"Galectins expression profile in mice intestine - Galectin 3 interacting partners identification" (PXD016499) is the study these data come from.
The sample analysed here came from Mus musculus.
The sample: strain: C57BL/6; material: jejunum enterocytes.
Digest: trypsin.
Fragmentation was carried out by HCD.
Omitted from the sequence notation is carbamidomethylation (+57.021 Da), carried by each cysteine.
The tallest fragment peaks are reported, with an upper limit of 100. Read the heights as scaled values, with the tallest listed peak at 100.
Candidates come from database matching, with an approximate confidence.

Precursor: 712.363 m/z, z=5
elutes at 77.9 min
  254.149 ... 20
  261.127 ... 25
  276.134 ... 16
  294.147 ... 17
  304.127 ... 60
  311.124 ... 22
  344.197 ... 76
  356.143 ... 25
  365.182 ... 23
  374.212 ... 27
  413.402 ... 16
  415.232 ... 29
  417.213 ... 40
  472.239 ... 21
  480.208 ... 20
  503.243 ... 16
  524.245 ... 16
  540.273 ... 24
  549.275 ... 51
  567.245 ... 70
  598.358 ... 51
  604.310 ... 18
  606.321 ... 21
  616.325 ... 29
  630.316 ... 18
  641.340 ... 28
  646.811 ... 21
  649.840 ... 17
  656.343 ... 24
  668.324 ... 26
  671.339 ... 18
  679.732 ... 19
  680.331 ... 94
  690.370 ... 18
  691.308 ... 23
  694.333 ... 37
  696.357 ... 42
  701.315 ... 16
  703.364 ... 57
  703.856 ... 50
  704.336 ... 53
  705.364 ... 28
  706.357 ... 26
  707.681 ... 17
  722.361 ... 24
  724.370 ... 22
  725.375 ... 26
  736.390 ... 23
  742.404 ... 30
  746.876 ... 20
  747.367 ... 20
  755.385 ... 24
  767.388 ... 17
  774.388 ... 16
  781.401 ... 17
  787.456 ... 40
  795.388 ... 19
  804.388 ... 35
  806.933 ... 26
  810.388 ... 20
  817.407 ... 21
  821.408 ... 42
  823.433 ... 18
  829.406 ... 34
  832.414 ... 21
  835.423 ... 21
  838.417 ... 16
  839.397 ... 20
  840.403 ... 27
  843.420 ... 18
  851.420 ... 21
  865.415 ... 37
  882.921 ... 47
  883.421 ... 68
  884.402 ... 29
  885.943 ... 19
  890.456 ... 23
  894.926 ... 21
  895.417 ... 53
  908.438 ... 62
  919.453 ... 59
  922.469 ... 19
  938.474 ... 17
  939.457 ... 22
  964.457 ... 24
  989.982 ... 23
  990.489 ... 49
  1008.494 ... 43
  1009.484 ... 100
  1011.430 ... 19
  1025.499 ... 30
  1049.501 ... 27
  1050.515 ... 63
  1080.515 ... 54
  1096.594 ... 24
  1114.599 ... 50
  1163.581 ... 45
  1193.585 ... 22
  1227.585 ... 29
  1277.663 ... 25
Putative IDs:
#1 QSKPVTTPEEIAQVATISANGDKDIGNIISDAM[+15.9949]K (0.99)
PTMs: oxidation on M33
Elemental formula: C150H253N41O56S
Bonds covered: 17 of 33
Precursor neutral mass: 3556.779 Da
Peak labels:
y2: 294.147
b3: 344.197
int. PEE: 356.143
y3: 365.182
int. DKDI: 472.239
y4: 480.208
y5-CH4SO: 503.243
b10-H2O++: 540.273
b10++: 549.275
y5: 567.245
y6-CH4SO: 616.325
b12++: 641.340
int. PEEIAQ: 668.324
y6: 680.331
b13-H2O++: 696.357
b13++: 705.364
b7-NH3: 725.375
b7: 742.404
y14++: 746.876
b15-H2O++: 781.401
y15-NH3++: 795.388
y16++: 839.397
y17++: 882.921
y17++ 13C: 883.421
b27+++: 922.469
y18++: 939.457
y19++: 989.982
y19++ 13C: 990.489
y20++: 1025.499
b10-NH3: 1080.515
b11-NH3: 1193.585